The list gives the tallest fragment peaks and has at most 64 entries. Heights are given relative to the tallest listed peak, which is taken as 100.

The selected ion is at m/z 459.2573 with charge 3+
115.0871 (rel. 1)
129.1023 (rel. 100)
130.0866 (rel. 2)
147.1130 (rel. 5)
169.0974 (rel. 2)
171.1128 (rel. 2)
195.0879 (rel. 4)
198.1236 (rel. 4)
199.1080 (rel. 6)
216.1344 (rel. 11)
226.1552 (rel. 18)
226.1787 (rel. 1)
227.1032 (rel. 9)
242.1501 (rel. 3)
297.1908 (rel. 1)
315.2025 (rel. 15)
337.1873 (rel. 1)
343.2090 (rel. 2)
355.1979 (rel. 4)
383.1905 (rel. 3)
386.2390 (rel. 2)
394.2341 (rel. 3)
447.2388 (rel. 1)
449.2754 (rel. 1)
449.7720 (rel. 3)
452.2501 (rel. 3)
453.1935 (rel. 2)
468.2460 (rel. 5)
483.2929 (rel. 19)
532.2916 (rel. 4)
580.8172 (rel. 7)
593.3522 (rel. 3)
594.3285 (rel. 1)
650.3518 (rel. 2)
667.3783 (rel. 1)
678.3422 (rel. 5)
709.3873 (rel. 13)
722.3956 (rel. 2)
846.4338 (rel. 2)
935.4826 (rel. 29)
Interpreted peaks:
- y(1), 147.1130
- y(3), 315.2025
- y(4), 386.2390
- y(5), 483.2929
- y(5) 2+, 242.1501
- y(7), 709.3873
- y(7) 2+, 355.1979
- y(9), 935.4826
- y(9) 2+, 468.2460
- y(10) 2+, 532.2916
- y(11) 2+, 580.8172
- b(2), 216.1344
- b(6), 667.3783
- b(8) 2+, 447.2388
- y(1)-H2O, 129.1023
- y(1)-NH3, 130.0866
- y(3)-H2O, 297.1908
- y(6)-H2O, 594.3285
- b(2)-H2O, 198.1236
- b(2)-NH3, 199.1080
- b(6)-NH3, 650.3518
- int(PA), 169.0974
- int(KP), 226.1552
- int(PE), 227.1032
- int(PAPA), 337.1873
- int(PKPE), 452.2501
- int(PKPEPE), 678.3422
Suggested sequence: SKPKPEPEPAPAK (prob. 0.99)
Mods: none
Mass error: -0.5 ppm
Matched intensity: 90%
Source protein: Uncharacterized protein (100117084, A0A7M7QRM4)
Location: 54-66

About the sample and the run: Sample: Nasonia vitripennis. The proteins were cleaved with trypsin. The mass spectrometer was Q Exactive HF.